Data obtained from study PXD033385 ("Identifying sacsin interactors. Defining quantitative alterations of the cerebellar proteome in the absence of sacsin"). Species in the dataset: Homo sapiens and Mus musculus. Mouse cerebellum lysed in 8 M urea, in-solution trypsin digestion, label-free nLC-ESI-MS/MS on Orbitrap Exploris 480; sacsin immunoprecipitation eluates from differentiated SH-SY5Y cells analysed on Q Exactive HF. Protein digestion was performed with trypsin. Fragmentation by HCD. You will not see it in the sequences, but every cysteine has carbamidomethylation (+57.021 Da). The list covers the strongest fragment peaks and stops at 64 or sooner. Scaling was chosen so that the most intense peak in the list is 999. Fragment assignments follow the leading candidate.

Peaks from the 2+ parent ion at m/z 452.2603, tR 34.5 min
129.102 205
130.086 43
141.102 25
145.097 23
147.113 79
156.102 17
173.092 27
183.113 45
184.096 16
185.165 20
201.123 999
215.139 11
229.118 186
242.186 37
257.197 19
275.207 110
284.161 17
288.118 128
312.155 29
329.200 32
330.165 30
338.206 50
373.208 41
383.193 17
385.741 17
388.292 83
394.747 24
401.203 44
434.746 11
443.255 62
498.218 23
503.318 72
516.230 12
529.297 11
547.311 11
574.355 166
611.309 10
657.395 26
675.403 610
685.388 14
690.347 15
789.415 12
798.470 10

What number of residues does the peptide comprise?
8 residues long.

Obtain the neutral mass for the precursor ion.
Take the m/z, subtract 1.00728, multiply what remains by 2, and you get 902.506 Da.

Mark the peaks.
- y1, 147.113
- y2, 275.207
- y3, 388.292
- y4, 503.318
- y5, 574.355
- y6, 675.403
- y6²⁺, 338.206
- y7²⁺, 394.747
- b2, 229.118
- b3, 330.165
- b4, 401.203
- b5, 516.230
- y1-H2O, 129.102
- y1-NH3, 130.086
- y2-H2O, 257.197
- y6-H2O, 657.395
- y6-H2O²⁺, 329.200
- y7-H2O²⁺, 385.741
- b3-H2O, 312.155
- b4-H2O, 383.193
- b5-H2O, 498.218
- b6-H2O, 611.309
- a2, 201.123
- a4, 373.208
- precursor-H2O²⁺, 443.255
- int(TA-CO), 145.097
- int(TA), 173.092
- int(LT), 215.139
- int(IK), 242.186
- int(TAD), 288.118

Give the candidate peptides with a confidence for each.
DLTADIKK - 0.99

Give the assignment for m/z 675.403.
m/z 675.403 is y6: the last 6 residues (TADIKK), charge 1+.

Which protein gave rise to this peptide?
Syntaxin-1B (STX1B, P61266, Homo sapiens), residues 76 to 83.

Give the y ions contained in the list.
y1, y2, y3, y4, y5, y6 and y7.

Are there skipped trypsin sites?
Cleavage did not occur after K7; the total is 1.